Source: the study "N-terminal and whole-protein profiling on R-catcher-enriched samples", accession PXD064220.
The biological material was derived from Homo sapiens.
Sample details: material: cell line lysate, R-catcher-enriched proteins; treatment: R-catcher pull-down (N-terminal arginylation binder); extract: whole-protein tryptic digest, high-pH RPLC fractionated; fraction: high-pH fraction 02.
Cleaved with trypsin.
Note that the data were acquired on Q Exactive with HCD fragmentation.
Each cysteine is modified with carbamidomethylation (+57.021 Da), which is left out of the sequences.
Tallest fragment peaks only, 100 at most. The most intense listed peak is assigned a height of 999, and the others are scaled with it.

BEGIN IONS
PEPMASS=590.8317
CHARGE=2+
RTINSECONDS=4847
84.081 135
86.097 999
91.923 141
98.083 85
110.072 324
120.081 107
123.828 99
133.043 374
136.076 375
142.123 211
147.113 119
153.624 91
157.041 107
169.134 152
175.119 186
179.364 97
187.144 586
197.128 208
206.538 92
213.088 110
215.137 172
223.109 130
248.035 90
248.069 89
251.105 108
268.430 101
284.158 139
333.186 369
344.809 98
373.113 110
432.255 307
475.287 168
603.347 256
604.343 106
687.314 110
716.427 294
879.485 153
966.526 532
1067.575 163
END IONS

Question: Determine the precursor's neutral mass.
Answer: Applying (m/z − 1.00728) × 2 yields 1179.649 Da.

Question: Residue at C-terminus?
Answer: Lysine, i.e. K.

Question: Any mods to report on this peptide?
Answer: No reportable modification.

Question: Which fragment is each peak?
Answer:
84.081  immonium K-NH3
86.097  immonium L/I
136.076  immonium Y
147.113  y1
187.144  a2
197.128  b2-H2O
215.137  b2
223.109  int. SY-CO
251.105  int. SY
284.158  b3-H2O
475.287  y4
603.347  y5
716.427  y6
879.485  y7
966.526  y8
1067.575  y9

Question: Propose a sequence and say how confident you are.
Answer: {"LTSYLQSQLK": 0.99}